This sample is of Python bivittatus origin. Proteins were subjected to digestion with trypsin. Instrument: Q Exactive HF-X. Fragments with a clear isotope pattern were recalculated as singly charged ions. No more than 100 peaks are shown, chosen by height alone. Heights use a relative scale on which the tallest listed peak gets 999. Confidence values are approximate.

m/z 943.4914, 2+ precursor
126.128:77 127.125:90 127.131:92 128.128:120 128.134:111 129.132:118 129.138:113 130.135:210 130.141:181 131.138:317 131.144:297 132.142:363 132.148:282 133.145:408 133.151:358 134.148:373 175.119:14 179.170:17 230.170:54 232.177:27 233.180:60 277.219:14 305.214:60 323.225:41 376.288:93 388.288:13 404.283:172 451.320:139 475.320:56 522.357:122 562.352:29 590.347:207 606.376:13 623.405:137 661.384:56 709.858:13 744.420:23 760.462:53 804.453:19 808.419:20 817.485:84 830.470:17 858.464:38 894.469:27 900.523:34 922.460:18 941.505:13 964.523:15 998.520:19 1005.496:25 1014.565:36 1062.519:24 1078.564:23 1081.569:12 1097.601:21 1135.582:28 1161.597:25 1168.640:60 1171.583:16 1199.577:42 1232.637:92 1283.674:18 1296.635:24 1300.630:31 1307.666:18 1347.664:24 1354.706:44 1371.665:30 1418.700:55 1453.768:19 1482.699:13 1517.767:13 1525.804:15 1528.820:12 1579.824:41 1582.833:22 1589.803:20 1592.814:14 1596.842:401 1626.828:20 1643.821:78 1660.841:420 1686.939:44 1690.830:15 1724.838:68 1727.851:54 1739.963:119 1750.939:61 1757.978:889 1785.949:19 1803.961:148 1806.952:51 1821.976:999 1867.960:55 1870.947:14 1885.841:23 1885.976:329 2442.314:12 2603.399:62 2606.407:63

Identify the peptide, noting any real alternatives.
(tmtpro)-VADAM(ox)NM(ox)GHTAK(tmtpro) - 99%

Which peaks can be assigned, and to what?
- reporter ion, 126.128
- reporter ion, 127.125
- reporter ion, 127.131
- reporter ion, 128.128
- reporter ion, 128.134
- reporter ion, 129.132
- reporter ion, 129.138
- reporter ion, 130.135
- reporter ion, 130.141
- reporter ion, 131.138
- reporter ion, 131.144
- reporter ion, 132.142
- reporter ion, 132.148
- reporter ion, 133.145
- reporter ion, 133.151
- reporter ion, 134.148
- cleaved tag, 305.214
- a1, 376.288
- b1, 404.283
- y1, 451.320
- b2, 475.320
- y2, 522.357
- a3, 562.352
- b3, 590.347
- y3-NH3, 606.376
- y3, 623.405
- b4, 661.384
- b5-CH4SO, 744.420
- y4, 760.462
- b5, 808.419
- y5, 817.485
- b6-CH4SO, 858.464
- a6, 894.469
- y6-CH4SO, 900.523
- b6, 922.460
- y6, 964.523
- b7-CH4SO, 1005.496
- y7-CH4SO, 1014.565
- b8-CH4SO, 1062.519
- y7, 1078.564
- y8-CH4SO, 1161.597
- b9-CH4SO, 1199.577
- y9-CH4SO, 1232.637
- y9, 1296.635
- b10-CH4SO, 1300.630
- y10-CH4SO, 1347.664
- b11-CH4SO, 1371.665
- y11-CH4SO, 1418.700
- y11, 1482.699
- p, 1885.976

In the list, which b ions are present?
b1, b2, b3, b4, b5 and b6.

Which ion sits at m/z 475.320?
The signal at m/z 475.320 corresponds to b2, namely the first 2 residues (VA), charge 1+.

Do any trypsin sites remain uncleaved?
Count: 0.